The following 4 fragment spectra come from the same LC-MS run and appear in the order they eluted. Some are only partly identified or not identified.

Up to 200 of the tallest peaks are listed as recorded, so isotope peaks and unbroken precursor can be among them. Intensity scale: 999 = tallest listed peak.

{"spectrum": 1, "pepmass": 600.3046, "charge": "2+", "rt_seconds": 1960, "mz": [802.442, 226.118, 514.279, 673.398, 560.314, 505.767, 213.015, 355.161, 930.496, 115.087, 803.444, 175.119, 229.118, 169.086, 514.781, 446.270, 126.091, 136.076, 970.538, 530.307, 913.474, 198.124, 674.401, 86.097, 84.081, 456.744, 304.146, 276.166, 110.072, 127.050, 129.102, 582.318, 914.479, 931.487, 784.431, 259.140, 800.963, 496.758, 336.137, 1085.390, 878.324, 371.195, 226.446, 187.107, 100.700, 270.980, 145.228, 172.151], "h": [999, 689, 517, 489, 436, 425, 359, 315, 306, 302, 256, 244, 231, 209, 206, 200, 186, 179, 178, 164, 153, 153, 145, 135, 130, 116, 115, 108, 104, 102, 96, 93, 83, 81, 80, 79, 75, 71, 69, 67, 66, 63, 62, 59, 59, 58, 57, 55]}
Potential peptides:
1. GDPQELNGITR (99%)
PTMs: none; Calculated mass: 1198.5942 Da; Matched intensity: 66%; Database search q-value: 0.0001; Neutral mass: 1198.595 Da; Residues whose order the peaks leave open: G1-D2, G8-I9
Ion assignments: 86.097 is imm(L/I) | 175.119 is y1 | 198.124 is int PQ-CO | 226.118 is int PQ | 259.140 is y2-NH3 | 276.166 is y2 | 355.161 is int PQE | 371.195 is int QEL | 446.270 is y4 | 456.744 is y8-H2O++ | 505.767 is y9-NH3++ | 514.279 is y9++ | 514.781 is y9++ isotope | 560.314 is y5 | 673.398 is y6 | 674.401 is y6 isotope | 784.431 is y7-H2O | 802.442 is y7 | 803.444 is y7 isotope | 913.474 is y8-NH3 | 914.479 is y8-NH3 isotope | 930.496 is y8

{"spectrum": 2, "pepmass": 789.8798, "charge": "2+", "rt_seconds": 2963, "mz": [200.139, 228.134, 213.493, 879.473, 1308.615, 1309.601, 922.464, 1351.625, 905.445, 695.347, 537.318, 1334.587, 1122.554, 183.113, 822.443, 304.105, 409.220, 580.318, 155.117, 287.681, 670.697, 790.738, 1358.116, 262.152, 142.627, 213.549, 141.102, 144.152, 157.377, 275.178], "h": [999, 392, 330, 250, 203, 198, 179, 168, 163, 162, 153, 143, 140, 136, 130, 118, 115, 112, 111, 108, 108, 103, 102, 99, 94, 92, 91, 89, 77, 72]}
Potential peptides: no reliable match
Neutral mass: 1577.745 Da

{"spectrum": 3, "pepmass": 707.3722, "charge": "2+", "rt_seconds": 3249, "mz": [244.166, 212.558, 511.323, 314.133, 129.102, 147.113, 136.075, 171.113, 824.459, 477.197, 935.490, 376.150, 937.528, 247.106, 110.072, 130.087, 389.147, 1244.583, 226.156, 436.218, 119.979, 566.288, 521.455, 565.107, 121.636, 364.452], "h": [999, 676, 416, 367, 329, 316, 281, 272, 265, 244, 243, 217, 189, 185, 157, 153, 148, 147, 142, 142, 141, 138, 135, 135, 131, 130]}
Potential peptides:
1. TPDYIQNAPGLPK (99%)
PTMs: none; Calculated mass: 1412.7300 Da; Matched intensity: 60%; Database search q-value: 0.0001; Neutral mass: 1412.730 Da; Residues whose order the peaks leave open: T1-D3, Q6-A8, P9-L11
Ion assignments: 129.102 is y1-H2O | 130.087 is y1-NH3 | 136.075 is imm(Y) | 147.113 is y1 | 171.113 is a2 | 226.156 is y2-H2O | 244.166 is y2 | 314.133 is b3 | 376.150 is int PDY | 477.197 is b4 | 511.323 is y5 | 824.459 is y8

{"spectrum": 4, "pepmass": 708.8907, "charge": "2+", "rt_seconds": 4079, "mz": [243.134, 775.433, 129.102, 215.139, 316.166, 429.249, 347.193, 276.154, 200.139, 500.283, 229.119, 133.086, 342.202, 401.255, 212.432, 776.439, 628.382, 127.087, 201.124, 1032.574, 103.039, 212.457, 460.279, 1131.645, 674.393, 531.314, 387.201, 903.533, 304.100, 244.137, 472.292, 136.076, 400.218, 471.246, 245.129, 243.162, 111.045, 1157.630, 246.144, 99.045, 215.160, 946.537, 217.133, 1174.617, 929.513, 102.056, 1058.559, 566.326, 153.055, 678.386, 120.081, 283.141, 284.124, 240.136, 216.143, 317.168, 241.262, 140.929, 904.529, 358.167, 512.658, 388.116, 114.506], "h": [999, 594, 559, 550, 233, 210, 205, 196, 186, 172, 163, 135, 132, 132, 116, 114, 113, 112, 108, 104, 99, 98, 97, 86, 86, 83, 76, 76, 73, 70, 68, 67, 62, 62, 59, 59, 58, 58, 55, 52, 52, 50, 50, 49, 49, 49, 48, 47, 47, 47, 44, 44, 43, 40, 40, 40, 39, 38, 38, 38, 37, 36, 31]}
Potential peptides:
1. IEVEK(+42.01)PFAIAKE isolated at M+1 (90%)
PTMs: acetylation on K5; Calculated mass: 1414.7708 Da; Matched intensity: 59%; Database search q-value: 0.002; Neutral mass: 1415.767 Da (M+1 peak); Residues whose order the peaks leave open: I1-E2, K11-E12
Ion assignments: 102.056 is imm(E) | 120.081 is imm(F) | 200.139 is int AK | 201.124 is int EV-CO | 215.139 is a2 | 216.143 is a2 isotope | 217.133 is int PF-CO | 229.119 is int EV | 243.134 is b2 | 244.137 is b2 isotope | 245.129 is int PF | 276.154 is y2 | 316.166 is int PFA | 317.168 is int PFA isotope | 342.202 is b3 | 347.193 is y3 | 429.249 is int PFAI | 460.279 is y4 | 471.246 is b4 | 531.314 is y5 | 628.382 is int PFAIAK | 678.386 is y6 | 775.433 is y7 | 776.439 is y7 isotope

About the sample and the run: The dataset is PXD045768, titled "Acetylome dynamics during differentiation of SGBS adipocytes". The specimen is from Homo sapiens. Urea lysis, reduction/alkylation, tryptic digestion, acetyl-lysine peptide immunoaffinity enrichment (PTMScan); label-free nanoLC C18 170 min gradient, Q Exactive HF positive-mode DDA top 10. enzyme=trypsin. Analysis was carried out on Q Exactive HF.